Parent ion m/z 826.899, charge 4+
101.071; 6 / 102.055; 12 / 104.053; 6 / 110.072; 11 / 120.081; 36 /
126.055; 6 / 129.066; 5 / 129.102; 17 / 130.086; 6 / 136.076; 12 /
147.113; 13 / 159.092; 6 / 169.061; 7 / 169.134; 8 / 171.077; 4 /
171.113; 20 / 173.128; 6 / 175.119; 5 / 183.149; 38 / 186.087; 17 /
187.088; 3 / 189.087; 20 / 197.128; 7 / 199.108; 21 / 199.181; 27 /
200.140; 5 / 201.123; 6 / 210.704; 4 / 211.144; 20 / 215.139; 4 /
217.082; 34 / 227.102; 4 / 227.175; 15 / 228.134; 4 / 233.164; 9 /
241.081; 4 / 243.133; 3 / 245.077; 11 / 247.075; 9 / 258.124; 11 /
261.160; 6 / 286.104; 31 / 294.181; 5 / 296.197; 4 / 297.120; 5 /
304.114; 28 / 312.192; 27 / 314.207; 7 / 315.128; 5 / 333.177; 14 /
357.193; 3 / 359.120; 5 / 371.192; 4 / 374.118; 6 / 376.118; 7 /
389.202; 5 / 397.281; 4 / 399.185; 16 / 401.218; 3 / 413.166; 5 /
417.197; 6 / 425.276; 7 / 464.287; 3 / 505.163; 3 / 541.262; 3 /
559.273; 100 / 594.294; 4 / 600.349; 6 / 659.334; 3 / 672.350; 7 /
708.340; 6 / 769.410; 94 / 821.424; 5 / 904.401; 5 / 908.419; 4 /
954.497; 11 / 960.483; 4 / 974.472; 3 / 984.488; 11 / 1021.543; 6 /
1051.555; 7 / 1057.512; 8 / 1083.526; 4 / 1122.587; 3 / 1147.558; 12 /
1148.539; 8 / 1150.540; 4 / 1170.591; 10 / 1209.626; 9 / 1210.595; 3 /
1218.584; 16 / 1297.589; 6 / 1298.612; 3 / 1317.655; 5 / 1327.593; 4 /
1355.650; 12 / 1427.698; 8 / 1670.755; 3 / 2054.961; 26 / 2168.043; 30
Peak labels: immonium Q (101.071), immonium E (102.055), immonium M (104.053), immonium F (120.081), y1-H2O (129.102), y1-NH3 (130.086), y1 (147.113), a2 (189.087), b2 (217.082), b3-H2O (286.104), int EGQ-H2O (297.120), b3 (304.114), int EGQ (315.128), y3 (333.177), int DEE (374.118), int MDE (376.118), a4 (389.202), b4-H2O (399.185), int PVGF (401.218), int PEGE (413.166), b4 (417.197), int MDEE (505.163), y5-H2O (541.262), y5 (559.273), int PVGFAK (600.349), y6 (672.350), y7 (769.410), y9 (954.497), y10 (1083.526), y12 (1327.593)
Proposed peptide: SESLPVGFAKPDMNIFIMDEEGQPLPEGEK, probability 90%
Mods: none | Molecular formula: C146H226N34O49S2 | Calculated mass: 3303.5679 Da | Explained intensity: 45% | Bond coverage: 11 of 29 | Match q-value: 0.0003 | From protein: D-alanine--D-alanyl carrier protein ligase (dltA, P39581) | Protein positions: 315-344 | Protein's organism: Bacillus subtilis

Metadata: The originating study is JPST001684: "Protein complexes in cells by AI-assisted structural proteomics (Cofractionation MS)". The sample derives from Bacillus subtilis subsp. subtilis str. 168. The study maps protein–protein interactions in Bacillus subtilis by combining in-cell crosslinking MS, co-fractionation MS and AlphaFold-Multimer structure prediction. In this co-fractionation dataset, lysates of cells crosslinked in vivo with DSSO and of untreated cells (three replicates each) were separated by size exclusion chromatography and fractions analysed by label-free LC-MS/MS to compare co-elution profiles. Peptides were generated by digestion with trypsin. Analysis was carried out on Q Exactive.